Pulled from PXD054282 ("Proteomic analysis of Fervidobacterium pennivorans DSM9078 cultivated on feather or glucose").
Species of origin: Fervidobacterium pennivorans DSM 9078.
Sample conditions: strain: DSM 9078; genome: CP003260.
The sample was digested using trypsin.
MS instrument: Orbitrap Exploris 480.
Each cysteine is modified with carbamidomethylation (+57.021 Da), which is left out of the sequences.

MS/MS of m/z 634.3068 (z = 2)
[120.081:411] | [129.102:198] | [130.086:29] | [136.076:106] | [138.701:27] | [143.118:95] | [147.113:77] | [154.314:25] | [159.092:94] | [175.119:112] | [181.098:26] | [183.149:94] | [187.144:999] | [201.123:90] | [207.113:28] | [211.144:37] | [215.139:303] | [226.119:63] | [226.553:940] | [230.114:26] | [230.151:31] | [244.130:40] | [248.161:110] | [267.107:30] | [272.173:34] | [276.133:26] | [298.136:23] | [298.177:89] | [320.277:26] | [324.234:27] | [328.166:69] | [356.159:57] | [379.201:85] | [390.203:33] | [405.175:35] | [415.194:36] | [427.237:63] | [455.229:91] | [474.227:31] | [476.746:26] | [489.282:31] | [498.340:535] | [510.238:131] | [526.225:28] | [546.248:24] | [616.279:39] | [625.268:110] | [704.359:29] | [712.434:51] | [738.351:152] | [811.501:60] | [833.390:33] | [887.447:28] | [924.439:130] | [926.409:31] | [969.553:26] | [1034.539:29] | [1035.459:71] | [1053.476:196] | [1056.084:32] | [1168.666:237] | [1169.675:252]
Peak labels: 147.113 y1+ +K, 248.161 y2+ +T, 379.201 y3+ +M, 510.238 y4+ +M, 625.268 y5+ +D, 738.351 y6+ +L, 924.439 y7+ +W, 1053.476 y8+ +E, 215.139 b2+ +TL, 129.102 y1-H2O+, 130.086 y1-NH3+, 230.151 y2-H2O+, 1035.459 y8-H2O+, 187.144 a2+, 159.092 immonium W
Candidate peptides:
  TLEWLDMMTK, secure, 99%
Theoretical neutral mass: 1266.5988 Da
Share of listed intensity explained: 39%
Backbone bonds with an ion: 8 of 9
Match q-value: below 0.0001
Species: Fervidobacterium pennivorans
Residues the ladder does not order: T1-L2